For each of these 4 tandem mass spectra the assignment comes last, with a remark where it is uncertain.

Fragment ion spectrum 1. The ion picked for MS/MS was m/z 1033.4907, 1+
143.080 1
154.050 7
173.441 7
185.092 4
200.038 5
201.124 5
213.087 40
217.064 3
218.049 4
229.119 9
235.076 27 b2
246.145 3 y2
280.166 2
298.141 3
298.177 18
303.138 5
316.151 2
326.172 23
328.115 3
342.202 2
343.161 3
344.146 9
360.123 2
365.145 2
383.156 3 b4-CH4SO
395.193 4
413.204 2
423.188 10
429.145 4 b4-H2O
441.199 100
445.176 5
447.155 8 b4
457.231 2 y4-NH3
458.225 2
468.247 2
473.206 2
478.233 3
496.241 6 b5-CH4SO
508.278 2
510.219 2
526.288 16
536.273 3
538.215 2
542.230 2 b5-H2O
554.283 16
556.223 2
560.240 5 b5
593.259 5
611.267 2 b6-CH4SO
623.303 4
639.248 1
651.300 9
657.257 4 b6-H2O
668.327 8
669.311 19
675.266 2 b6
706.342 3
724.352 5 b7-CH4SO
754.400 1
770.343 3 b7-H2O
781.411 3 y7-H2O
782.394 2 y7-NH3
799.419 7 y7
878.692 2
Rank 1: SM[Oxidation]PDIDLNL (50%); else SM[Oxidation]PDLDLNL (50%)
Mass alone cannot separate the I and L versions.

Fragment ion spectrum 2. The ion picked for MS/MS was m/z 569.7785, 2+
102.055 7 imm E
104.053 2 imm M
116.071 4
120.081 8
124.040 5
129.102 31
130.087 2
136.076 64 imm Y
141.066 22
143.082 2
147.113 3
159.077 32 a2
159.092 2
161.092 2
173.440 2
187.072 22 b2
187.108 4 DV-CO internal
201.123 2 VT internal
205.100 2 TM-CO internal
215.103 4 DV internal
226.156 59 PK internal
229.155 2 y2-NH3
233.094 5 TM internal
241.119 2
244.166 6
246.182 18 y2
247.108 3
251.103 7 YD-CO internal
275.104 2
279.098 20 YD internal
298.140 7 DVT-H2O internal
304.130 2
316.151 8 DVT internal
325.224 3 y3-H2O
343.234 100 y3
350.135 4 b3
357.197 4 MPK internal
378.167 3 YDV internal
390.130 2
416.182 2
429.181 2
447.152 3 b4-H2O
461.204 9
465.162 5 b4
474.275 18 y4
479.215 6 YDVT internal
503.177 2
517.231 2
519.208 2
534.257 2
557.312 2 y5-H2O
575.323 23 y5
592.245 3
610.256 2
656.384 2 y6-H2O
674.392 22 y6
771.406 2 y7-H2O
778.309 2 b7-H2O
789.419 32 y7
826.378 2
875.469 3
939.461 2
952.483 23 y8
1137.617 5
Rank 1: GEYDVTMPKV (99%)
Formula: C50H79N11O17S
Cleavages seen: 7 of 9
Protein match: Neuroblast differentiation-associated protein AHNAK (AHNAK, Q09666)

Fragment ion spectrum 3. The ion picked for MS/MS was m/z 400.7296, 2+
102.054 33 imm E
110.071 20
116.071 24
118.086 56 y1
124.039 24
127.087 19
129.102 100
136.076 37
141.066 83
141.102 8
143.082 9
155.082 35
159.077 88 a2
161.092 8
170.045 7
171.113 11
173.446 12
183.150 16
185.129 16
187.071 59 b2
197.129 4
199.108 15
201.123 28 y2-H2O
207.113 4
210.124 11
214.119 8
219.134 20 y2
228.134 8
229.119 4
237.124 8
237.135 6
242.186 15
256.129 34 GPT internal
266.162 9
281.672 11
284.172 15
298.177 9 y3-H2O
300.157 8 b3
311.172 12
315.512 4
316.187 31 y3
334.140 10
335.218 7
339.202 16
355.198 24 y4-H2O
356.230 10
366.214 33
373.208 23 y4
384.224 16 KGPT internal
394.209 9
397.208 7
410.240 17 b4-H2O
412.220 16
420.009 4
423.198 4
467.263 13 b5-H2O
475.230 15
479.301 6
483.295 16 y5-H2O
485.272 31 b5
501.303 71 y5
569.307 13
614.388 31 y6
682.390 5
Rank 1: GEIKGPTV (99%)
Formula: C35H61N9O12
Cleavages seen: 6 of 7
Protein match: Neuroblast differentiation-associated protein AHNAK (AHNAK, Q09666)

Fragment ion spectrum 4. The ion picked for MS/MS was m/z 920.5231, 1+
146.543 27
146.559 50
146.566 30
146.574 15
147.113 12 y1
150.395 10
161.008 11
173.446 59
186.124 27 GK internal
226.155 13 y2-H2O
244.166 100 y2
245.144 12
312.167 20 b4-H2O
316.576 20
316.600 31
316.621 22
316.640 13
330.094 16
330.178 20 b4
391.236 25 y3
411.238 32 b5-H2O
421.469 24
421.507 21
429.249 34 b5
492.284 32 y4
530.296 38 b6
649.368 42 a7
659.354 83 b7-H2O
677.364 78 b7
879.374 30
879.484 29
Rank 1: GSGKVTFPK (99%)
Formula: C42H69N11O12
Cleavages seen: 5 of 8
Protein match: Neuroblast differentiation-associated protein AHNAK (AHNAK, Q09666)

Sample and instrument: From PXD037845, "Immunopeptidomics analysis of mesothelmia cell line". Species: Homo sapiens. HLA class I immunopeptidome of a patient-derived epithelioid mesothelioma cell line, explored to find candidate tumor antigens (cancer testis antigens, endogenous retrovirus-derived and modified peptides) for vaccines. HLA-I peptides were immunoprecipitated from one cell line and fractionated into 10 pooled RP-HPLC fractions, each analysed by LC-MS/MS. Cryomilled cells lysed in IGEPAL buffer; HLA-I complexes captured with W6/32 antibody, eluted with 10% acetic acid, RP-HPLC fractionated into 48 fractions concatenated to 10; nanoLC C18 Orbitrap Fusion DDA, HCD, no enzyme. Note that the peptides were measured with no protease digestion. Measured on Orbitrap Fusion.